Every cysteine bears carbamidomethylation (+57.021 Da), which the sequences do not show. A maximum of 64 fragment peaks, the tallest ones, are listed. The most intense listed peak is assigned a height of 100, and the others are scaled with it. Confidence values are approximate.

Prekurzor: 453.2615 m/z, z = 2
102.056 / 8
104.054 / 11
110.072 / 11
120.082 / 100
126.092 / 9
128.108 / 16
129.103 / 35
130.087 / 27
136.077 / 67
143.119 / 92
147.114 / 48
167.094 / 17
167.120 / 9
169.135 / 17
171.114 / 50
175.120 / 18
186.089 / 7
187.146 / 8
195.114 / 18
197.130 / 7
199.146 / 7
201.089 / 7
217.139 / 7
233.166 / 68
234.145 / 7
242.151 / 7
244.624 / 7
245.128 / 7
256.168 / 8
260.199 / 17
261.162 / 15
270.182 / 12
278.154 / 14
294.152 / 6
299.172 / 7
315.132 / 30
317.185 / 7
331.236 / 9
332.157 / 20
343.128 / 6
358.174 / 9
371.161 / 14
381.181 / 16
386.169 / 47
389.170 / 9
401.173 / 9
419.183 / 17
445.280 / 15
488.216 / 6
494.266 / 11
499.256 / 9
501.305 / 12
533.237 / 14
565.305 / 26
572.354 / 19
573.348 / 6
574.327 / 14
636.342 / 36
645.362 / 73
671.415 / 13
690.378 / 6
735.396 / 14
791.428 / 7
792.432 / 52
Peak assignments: {"147.11": "y1", "234.15": "y2", "381.18": "y3", "494.27": "y4", "565.31": "y5", "636.34": "y6", "735.40": "y7", "171.11": "b2", "270.18": "b3", "129.10": "y1-H2O", "130.09": "y1-NH3", "317.19": "y3-CH4SO", "501.31": "y5-CH4SO", "671.42": "y7-CH4SO", "143.12": "a2", "242.15": "int(VAA)", "256.17": "int(AAI)", "104.05": "immonium M"}
Interpretation: GIVAAIM[Oxidation]SK
Confidence in the match: secure
Next best: none found
Mods: oxidation on M7 | Calculated mass: 904.5052 Da | Precursor error: +3.6 ppm | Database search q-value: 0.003 | Protein: T-complex protein 1 subunit theta (791084, A1YM11) | Protein's organism: Bombyx mori

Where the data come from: Species: Bombyx mori. Sample conditions: material: whole animal; time: egg, freshly laid (white); stage: egg. enzyme=trypsin. How were the spectra acquired? On Orbitrap Exploris 480, using HCD.